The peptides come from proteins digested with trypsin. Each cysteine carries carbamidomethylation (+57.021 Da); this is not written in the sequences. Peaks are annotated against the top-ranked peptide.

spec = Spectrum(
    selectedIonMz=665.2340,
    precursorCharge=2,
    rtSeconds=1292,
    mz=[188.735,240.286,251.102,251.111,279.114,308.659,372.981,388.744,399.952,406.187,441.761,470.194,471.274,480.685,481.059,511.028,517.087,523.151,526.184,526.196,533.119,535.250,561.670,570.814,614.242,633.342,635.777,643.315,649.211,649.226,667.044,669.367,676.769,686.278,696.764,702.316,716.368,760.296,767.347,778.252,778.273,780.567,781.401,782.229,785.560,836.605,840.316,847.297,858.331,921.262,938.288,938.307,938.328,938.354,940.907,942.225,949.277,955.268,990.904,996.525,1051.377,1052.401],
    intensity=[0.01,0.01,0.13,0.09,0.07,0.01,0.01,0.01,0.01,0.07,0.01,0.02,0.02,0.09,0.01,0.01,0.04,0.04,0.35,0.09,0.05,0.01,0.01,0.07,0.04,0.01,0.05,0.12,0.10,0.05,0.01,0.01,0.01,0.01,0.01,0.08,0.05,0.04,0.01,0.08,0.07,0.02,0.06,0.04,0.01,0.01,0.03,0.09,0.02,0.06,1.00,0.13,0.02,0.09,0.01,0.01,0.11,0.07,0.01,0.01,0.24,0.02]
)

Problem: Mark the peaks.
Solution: 406.19 -> y3+ | 649.21 -> y4+ | 778.25 -> y5+ | 938.29 -> y6+ | 1051.38 -> y7+ | 526.20 -> y7++ | 921.26 -> y6-NH3+ | 251.10 -> a2+

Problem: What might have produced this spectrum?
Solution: DYICEY(ph)CAR
Match confidence: high, 99%
Competing matches: n/a

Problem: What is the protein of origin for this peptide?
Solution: E3 ubiquitin-protein ligase ZFP91 (ZFP91, Q96JP5), residues 371 to 379.

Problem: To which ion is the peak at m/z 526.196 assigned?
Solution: Peak at m/z 526.196, assigned y7++: the last 7 residues (ICEYCAR), charge 2+.

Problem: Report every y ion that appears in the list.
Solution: y3, y4, y5, y6 and y7.

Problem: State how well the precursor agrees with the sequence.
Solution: Computed m/z 665.2356, giving -2.4 ppm error.